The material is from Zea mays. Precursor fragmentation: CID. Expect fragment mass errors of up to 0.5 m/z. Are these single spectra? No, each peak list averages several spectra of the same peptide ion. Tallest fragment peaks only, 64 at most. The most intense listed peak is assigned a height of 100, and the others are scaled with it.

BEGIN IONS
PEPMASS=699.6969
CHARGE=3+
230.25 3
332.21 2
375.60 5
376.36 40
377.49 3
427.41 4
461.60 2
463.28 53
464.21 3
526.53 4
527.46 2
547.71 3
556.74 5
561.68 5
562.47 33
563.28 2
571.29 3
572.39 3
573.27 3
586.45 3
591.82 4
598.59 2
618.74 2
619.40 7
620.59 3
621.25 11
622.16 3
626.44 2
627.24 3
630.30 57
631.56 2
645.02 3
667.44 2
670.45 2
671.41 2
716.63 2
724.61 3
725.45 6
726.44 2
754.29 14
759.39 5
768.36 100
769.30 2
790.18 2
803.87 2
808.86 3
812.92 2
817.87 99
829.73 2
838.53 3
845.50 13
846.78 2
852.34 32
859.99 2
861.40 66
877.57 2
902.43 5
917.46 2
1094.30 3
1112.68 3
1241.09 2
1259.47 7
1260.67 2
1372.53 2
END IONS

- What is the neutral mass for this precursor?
  Applying (m/z − 1.00728) × 3 yields 2096.069 Da.

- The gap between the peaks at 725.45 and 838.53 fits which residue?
  The two peaks differ by 113.08; this matches leucine or isoleucine (L/I), residue mass 113.08.

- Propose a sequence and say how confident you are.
  (tmt)-NC(cam)DPEGPLM(ox)LYVSK(tmt) (prob. 99%)

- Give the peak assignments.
  768.36 = b11^2, 817.87 = b12^2, 861.40 = b13^2, 630.30 = b9^2, 463.28 = y2, 376.36 = y1, 562.47 = y3, 852.34 = b13-H2O^2, 845.50 = b5, 621.25 = b9-H2O^2, 619.40 = b3, 1259.47 = b9, 725.45 = y4, 902.43 = b6, 838.53 = y5, 620.59 = b3 iso1, 464.21 = y2 iso1, 1112.68 = b8, 377.49 = y1 iso1, 563.28 = y3 iso1, 598.59 = y8^2, 1260.67 = b9 iso1, 877.57 = y13^2, 726.44 = y4 iso1